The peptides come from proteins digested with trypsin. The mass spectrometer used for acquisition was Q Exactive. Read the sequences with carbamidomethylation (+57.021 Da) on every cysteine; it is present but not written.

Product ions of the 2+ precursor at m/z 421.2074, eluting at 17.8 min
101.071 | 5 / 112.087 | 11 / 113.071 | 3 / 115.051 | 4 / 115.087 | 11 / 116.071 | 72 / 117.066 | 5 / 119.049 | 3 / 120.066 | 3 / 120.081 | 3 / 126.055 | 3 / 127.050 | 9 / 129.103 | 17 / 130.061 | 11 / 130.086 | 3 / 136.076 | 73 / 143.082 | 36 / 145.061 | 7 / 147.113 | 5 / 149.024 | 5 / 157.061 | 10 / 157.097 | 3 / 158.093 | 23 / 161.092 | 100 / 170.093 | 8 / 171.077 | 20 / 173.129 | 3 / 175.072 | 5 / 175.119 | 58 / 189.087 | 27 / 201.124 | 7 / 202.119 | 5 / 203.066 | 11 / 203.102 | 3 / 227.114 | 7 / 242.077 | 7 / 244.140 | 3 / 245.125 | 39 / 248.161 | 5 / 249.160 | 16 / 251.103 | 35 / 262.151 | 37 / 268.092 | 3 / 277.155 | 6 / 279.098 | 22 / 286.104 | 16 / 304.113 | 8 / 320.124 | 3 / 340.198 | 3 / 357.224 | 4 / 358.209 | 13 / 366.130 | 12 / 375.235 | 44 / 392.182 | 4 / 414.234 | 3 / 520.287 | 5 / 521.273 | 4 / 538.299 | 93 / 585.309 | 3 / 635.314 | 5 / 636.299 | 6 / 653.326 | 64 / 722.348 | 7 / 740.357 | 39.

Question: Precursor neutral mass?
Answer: 840.400 Da, obtained as 2 × (m/z − 1.00728).

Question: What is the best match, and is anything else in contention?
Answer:
1. TSDYLSR 99%

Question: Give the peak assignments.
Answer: 112.087 immonium R-NH3, 136.076 immonium Y, 158.093 y1-NH3, 161.092 a2, 171.077 b2-H2O, 173.129 int LS-CO, 175.072 int SD-CO, 175.119 y1, 189.087 b2, 201.124 int LS, 203.066 int SD, 244.140 y2-H2O, 245.125 y2-NH3, 249.160 int YL-CO, 251.103 int DY-CO, 262.151 y2, 277.155 int YL, 279.098 int DY, 286.104 b3-H2O, 304.113 b3, 357.224 y3-H2O, 358.209 y3-NH3, 366.130 int SDY, 375.235 y3, 392.182 int DYL, 520.287 y4-H2O, 521.273 y4-NH3, 538.299 y4, 635.314 y5-H2O, 636.299 y5-NH3, 653.326 y5, 722.348 y6-H2O, 740.357 y6